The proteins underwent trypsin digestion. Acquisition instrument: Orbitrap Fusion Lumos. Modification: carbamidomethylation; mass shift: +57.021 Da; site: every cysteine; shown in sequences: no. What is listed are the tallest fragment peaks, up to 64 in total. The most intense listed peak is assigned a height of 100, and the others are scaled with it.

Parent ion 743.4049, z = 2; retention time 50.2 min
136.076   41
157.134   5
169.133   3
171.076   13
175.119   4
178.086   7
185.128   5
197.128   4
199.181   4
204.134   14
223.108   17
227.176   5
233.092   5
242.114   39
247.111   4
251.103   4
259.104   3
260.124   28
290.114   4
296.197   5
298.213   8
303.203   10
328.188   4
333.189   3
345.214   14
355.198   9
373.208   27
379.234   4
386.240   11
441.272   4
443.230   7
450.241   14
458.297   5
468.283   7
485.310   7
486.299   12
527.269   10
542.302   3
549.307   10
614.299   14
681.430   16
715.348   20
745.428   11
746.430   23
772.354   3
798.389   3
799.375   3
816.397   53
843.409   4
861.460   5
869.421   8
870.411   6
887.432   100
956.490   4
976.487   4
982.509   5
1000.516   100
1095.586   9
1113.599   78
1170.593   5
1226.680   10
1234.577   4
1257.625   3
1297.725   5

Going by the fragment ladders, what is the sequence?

The 2+ precursor at m/z 743.4049 corresponds to a neutral mass of 1484.795 Da.

Reading the y ions from the C-terminus, with water plus a proton (19.018) as the start:
y1 175.119: +156.101 = R
y3 333.189: +158.070 = a gap that could be A + S, or G + T
y5 527.269: +194.080 = a gap that could be G + H
y6 614.299: +87.030 = S
y7 715.348: +101.049 = T
y8 816.397: +101.049 = T
y9 887.432: +71.035 = A
y10 1000.516: +113.084 = L/I
y11 1113.599: +113.083 = L/I
y12 1226.680: +113.081 = L/I
y13 1297.725: +71.045 = A
MH+ - last y ion: 188.08 = a gap that could be G + M, or S + T

Take a proton (1.007) as the start and read the b series from the N-terminus:
b ion 260.124: +259.117 = a gap that could be C(+57.02) + V, or K + M, or M + Q
b ion 373.208: +113.084 = L/I

Sequence with mass gaps: [gap 188.08]ALLLATTS[gap 194.080][gap 158.070]R. L stands for leucine or isoleucine, which have the same mass.

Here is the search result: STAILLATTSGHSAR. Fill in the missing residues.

- ST: calculated 188.080, observed 188.08
- GH: calculated 194.080, observed 194.080
- SA: calculated 158.069, observed 158.070
Total: 1484.795 Da calculated, 1484.795 Da from the precursor.

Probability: 0.99
Assigned peaks:
  157.134 internal AI-CO
  171.076 b2-H2O
  175.119 y1
  185.128 internal AI
  199.181 internal IL-CO
  227.176 internal IL
  242.114 b3-H2O
  260.124 b3
  298.213 internal AIL
  333.189 y3
  345.214 a4
  355.198 b4-H2O
  373.208 b4
  468.283 b5-H2O
  527.269 y5
  614.299 y6
  715.348 y7
  798.389 y8-H2O
  799.375 y8-NH3
  816.397 y8
  869.421 y9-H2O
  870.411 y9-NH3
  887.432 y9
  982.509 y10-H2O
  1000.516 y10
  1095.586 y11-H2O
  1113.599 y11
  1226.680 y12
  1297.725 y13
Apparently also in the isolation window: YSGGGSDDPVVM(+15.99)VGK, 2+, precursor 742.34. Ions: y2 204.134, b2 251.103, y3 303.203, y4 450.241, y5 549.307, y7 745.428